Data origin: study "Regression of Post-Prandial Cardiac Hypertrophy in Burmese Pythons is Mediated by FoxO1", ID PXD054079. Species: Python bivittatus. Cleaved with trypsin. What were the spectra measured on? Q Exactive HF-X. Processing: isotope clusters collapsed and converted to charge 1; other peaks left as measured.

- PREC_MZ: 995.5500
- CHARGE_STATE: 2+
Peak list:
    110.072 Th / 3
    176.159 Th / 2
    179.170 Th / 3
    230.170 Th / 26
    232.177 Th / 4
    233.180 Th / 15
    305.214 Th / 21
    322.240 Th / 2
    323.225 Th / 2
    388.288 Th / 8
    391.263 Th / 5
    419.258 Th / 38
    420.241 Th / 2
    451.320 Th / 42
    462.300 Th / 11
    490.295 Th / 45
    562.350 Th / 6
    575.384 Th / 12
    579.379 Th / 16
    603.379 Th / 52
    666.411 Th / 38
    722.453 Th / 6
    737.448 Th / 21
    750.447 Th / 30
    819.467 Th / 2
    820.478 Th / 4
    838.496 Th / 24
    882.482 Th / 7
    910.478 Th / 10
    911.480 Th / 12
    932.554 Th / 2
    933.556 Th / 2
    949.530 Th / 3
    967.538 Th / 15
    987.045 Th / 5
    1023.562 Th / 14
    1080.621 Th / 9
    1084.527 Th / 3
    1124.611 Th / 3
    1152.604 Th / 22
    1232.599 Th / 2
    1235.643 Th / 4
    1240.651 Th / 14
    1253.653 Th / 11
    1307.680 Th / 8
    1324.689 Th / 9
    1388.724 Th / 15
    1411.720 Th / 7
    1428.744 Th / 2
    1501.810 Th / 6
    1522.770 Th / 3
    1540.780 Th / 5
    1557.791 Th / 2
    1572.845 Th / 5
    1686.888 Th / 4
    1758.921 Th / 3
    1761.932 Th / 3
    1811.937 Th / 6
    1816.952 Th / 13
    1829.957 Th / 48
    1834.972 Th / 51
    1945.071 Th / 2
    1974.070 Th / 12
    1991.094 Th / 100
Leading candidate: [TMTpro]-NALFC[Carbamidomethyl]LETASQK[TMTpro]
Posterior probability: 99%
Other candidates: none
Modifications: a TMTpro tag on the N-terminus, carbamidomethylation on C5 and a TMTpro tag on K12; Calculated monoisotopic mass: 1989.0850 Da; Backbone bonds with an ion: 11 of 11; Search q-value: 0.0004; Measured neutral mass: 1989.085 Da
Identified fragments: cleaved tag = 305.214, a1 = 391.263, b1 = 419.258, y1 = 451.320, a2 = 462.300, b2 = 490.295, y2-NH3 = 562.350, a3 = 575.384, y2 = 579.379, b3 = 603.379, y3 = 666.411, a4 = 722.453, y4 = 737.448, b4 = 750.447, y5-H2O = 820.478, y5 = 838.496, a5 = 882.482, b5 = 910.478, y6-H2O = 949.530, y6 = 967.538, precursor-NH3²⁺ = 987.045, b6 = 1023.562, y7 = 1080.621, a7 = 1124.611, b7 = 1152.604, b8-H2O = 1235.643, y8 = 1240.651, b8 = 1253.653, b9 = 1324.689, b10 = 1411.720